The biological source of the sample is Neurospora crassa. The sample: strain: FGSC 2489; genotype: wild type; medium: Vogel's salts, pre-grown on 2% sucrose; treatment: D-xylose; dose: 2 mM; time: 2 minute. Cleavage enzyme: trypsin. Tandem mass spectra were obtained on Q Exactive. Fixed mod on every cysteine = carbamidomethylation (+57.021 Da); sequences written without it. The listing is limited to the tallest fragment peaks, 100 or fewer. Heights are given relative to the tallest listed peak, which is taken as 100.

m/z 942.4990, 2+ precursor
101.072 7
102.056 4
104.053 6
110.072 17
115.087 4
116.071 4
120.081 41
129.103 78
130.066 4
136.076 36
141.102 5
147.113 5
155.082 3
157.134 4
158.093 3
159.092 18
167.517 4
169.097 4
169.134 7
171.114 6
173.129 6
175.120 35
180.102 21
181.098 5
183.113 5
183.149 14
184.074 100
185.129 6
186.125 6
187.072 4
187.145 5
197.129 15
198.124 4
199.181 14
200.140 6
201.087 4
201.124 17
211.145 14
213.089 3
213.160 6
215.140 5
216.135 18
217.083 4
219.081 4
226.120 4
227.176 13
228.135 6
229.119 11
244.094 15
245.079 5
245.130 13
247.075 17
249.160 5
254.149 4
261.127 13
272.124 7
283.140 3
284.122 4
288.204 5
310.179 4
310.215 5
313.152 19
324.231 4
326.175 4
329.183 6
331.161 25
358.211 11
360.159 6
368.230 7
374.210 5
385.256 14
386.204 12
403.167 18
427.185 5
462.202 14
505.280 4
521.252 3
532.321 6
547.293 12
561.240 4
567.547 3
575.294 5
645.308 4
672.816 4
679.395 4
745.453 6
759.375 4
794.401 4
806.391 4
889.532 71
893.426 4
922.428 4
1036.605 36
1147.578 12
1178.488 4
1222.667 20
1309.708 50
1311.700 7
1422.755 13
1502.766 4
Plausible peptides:
- SKDMISWFPIFFPLR - 99%
Mods: none | Calculated mass: 1882.9804 Da | Observed mass: 1882.983 Da
Annotation:
m/z 104.053: imm M
m/z 120.081: imm F
m/z 158.093: y1-NH3
m/z 159.092: imm W
m/z 175.120: y1
m/z 198.124: b2-H2O
m/z 216.135: b2
m/z 288.204: y2
m/z 313.152: b3-H2O
m/z 331.161: b3
m/z 358.211: internal FPI
m/z 360.159: internal DMI
m/z 368.230: y3-NH3
m/z 385.256: y3
m/z 462.202: b4
m/z 505.280: internal FPIF
m/z 532.321: y4
m/z 547.293: a5
m/z 575.294: b5
m/z 679.395: y5
m/z 889.532: y7
m/z 1036.605: y8
m/z 1222.667: y9
m/z 1309.708: y10